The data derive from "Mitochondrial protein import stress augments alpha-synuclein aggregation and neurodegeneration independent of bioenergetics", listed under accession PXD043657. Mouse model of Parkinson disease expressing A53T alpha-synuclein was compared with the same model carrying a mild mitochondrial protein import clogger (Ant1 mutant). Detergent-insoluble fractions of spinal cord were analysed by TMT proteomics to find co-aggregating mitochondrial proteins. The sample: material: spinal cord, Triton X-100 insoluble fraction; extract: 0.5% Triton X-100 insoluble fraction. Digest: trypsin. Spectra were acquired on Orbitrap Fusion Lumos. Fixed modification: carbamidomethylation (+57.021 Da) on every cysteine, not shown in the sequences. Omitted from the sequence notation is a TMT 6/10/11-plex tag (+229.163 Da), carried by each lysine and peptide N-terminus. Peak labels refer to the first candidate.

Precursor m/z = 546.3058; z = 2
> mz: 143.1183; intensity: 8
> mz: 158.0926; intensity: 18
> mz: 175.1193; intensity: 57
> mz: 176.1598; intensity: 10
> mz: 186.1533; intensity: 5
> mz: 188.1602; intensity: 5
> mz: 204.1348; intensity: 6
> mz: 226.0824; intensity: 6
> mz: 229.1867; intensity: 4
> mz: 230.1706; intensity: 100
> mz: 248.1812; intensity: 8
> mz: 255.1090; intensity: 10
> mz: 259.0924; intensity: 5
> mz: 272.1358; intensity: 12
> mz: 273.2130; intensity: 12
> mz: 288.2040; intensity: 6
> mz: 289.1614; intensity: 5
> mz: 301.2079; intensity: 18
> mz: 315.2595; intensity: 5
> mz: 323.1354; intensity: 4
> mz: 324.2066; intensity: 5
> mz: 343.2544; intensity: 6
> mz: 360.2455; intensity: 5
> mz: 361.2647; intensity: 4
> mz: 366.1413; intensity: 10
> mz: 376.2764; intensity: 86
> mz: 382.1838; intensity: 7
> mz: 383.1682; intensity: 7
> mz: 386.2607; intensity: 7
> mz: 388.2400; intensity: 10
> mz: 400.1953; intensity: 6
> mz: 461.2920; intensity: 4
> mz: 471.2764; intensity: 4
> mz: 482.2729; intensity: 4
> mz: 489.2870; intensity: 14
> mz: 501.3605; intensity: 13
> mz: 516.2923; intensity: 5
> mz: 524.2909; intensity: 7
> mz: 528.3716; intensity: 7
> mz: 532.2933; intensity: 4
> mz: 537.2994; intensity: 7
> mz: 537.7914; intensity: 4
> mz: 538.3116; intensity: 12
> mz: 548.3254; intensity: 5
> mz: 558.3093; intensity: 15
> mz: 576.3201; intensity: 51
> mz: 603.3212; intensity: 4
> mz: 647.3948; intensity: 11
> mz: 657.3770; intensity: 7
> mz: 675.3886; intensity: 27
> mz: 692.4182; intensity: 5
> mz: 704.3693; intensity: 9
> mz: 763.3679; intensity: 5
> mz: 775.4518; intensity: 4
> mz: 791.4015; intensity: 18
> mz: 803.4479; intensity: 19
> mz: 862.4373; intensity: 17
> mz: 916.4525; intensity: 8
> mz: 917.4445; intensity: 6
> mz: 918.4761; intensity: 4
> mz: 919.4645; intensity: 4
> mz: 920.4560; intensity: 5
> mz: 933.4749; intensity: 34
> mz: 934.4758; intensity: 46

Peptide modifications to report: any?
Nope.

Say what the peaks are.
mz,ion
175.1193,y1 +R
289.1614,y2 +N
516.2923,y4 +VQ
603.3212,y5 +S
704.3693,y6 +T
791.4015,y7 +S
301.2079,b1 +A
388.2400,b2 +S
489.2870,b3 +T
576.3201,b4 +S
675.3886,b5 +V
803.4479,b6 +Q
158.0926,y1-NH3
272.1358,y2-NH3
400.1953,y3-NH3
471.2764,b3-H2O
558.3093,b4-H2O
657.3770,b5-H2O
273.2130,a1
360.2455,a2
461.2920,a3
548.3254,a4
647.3948,a5
775.4518,a6
537.2994,p-H2O^2
537.7914,p-NH3^2
230.1706,tag ion

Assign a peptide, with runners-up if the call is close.
ASTSVQNR, near certain, 99%